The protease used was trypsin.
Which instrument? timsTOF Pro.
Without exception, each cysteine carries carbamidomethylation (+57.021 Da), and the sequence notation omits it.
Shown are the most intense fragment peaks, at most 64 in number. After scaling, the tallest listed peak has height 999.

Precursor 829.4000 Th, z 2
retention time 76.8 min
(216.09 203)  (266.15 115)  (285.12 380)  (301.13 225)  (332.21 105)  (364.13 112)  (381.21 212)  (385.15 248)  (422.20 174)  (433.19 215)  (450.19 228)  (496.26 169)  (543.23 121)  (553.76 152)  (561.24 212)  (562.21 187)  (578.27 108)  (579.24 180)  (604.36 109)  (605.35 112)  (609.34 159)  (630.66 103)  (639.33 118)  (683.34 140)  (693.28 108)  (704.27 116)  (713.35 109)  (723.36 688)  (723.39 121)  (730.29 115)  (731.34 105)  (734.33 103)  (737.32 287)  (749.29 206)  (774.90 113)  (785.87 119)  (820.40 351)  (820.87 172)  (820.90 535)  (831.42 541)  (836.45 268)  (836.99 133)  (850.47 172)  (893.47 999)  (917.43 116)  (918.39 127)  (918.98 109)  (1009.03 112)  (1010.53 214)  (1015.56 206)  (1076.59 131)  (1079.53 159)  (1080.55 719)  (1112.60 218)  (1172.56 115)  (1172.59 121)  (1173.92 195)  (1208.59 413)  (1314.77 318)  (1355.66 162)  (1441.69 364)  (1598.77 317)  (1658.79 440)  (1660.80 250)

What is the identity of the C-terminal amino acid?
K = lysine.

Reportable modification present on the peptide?
No, nothing to report.

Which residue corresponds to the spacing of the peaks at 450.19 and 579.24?
The interval measures 129.05 and matches glutamate (E), residue mass 129.04.

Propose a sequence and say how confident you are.
- TNSFEWGIDLNFSK | secure

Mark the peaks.
285.12 [b3-H2O], 381.21 [y3], 450.19 [b4], 561.24 [b5-H2O], 562.21 [b5-NH3], 579.24 [b5], 713.35 [y12-NH3^2+], 723.36 [y6], 820.40 [prec-H2O^2+], 820.90 [prec-H2O^2+ iso1], 836.45 [y7], 893.47 [y8], 917.43 [b8-H2O], 918.39 [b8-NH3], 1079.53 [y9], 1208.59 [y10], 1355.66 [y11]

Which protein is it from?
TonB-linked outer membrane protein, SusC/RagA family (SAMN05444388_10231, A0A1M5IDF3), residues 771 to 784.

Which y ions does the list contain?
y3, y6, y7, y8, y9, y10 and y11.